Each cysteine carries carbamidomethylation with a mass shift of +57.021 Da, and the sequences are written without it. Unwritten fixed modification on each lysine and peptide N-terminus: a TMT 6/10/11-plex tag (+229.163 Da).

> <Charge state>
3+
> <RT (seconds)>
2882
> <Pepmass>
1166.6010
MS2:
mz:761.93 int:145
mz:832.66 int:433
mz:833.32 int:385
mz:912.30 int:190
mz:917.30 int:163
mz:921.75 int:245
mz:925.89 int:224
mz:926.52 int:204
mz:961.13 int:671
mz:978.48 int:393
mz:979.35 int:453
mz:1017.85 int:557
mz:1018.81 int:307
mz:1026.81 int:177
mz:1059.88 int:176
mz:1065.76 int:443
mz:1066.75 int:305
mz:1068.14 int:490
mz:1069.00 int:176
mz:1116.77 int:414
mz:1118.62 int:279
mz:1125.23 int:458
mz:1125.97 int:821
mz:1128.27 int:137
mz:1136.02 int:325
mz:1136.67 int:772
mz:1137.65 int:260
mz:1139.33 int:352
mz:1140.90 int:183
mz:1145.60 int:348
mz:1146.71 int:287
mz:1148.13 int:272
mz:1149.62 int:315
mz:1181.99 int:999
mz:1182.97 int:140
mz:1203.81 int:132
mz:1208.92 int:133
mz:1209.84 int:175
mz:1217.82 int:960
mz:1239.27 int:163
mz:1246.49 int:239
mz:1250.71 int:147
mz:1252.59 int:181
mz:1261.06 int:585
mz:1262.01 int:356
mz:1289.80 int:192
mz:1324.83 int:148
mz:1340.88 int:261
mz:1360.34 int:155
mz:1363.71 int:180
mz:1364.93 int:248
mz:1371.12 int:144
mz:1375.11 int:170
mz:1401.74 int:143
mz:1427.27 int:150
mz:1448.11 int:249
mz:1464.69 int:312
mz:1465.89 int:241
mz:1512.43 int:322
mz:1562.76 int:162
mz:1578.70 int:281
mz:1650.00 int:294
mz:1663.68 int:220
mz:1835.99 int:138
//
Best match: RNENCTLQFEAAWALTNIASGTSQQTK (90%)
PTMs: only the fixed ones; Precursor mass error: +1.1 ppm; Cleavages seen: 10 of 26; Taxon: Homo sapiens
Peak annotations: b18(2+) = 1181.99, y9 = 1136.67, b14(2+) = 961.13, b20(2+) = 1261.06, b15(2+) = 1017.85, b16(2+) = 1068.14, b17(2+) = 1125.23, y8 = 1065.76, b12(2+) = 832.66, y7 = 978.48, y12 = 1464.69, y8 13C = 1066.75, y9 13C = 1137.65, y6 = 921.75, b13(2+) = 925.89, b12 = 1663.68, y11 = 1363.71

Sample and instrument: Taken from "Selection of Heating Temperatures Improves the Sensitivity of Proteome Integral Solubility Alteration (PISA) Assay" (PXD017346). organism=Homo sapiens. The sample: material: cell line lysate. The proteins had been digested by trypsin. The measurements used Orbitrap Fusion as the mass spectrometer and CID for fragmentation. Fragments were measured at unit resolution, so match them within 0.5 m/z.